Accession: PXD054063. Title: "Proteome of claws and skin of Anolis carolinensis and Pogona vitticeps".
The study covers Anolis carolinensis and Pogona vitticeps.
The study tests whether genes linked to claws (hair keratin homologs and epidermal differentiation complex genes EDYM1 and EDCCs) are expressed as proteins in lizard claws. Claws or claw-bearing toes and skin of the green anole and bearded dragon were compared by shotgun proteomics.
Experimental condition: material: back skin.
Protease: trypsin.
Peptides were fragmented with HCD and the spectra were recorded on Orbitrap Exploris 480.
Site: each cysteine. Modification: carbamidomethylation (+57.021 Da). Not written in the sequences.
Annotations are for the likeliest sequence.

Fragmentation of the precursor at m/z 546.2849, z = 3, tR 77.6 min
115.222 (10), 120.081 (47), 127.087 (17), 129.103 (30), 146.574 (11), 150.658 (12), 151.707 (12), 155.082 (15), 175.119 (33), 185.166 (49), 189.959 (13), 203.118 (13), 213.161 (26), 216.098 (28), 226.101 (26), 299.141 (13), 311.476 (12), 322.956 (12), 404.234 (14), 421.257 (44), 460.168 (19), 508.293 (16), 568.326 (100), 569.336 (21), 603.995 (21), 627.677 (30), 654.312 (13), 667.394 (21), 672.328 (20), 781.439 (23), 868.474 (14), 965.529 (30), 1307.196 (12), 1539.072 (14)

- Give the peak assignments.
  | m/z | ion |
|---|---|
| 175.119 | y1 |
| 421.257 | y3 |
| 568.326 | y4 |
| 667.394 | y5 |
| 781.439 | y6 |
| 868.474 | y7 |
| 965.529 | y8 |
| 213.161 | b2 |
| 672.328 | b6 |
| 404.234 | y3-NH3 |
| 654.312 | b6-H2O |
| 185.166 | a2 |
| 216.098 | internal TN |
| 460.168 | internal TNED |
| 120.081 | F immonium |

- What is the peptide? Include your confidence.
  1. LVTNEDPSNVFFVR	99%

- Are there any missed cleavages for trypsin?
  No site was missed.